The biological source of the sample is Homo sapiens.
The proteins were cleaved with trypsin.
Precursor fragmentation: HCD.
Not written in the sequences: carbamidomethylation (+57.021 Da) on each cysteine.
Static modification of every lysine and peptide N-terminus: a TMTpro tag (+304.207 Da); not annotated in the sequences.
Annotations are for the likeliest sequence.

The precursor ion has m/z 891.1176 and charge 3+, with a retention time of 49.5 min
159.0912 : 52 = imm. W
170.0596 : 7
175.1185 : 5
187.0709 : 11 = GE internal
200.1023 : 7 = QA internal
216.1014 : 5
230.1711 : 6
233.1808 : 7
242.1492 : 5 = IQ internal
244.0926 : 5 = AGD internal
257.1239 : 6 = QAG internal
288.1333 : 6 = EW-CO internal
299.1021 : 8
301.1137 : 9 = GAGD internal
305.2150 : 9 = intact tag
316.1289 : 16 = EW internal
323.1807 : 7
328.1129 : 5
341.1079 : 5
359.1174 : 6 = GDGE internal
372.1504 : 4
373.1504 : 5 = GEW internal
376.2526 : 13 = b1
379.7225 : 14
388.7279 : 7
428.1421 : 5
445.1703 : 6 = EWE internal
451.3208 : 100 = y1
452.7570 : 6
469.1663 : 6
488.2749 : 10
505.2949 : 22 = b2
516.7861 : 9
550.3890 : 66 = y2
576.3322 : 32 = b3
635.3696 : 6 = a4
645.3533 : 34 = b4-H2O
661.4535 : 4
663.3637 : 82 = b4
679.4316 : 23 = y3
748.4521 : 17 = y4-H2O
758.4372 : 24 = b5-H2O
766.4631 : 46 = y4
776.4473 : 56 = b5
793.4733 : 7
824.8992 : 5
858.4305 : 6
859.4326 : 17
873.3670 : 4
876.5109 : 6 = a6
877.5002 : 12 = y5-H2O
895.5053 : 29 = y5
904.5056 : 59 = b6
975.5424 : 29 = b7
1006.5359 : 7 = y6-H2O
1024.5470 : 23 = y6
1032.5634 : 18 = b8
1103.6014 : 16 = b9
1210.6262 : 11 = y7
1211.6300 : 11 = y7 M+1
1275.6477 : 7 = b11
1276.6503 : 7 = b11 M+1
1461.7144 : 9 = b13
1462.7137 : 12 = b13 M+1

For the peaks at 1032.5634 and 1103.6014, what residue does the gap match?
The gap comes to 71.0380. The residue that fits is alanine (A), residue mass 71.0371.

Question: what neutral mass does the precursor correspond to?
The m/z less the proton mass (1.00728), all multiplied by 3, is 2670.331 Da.

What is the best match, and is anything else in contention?
AEASIQAGAGDGEWEESEVK - 99%

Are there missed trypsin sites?
No site was missed.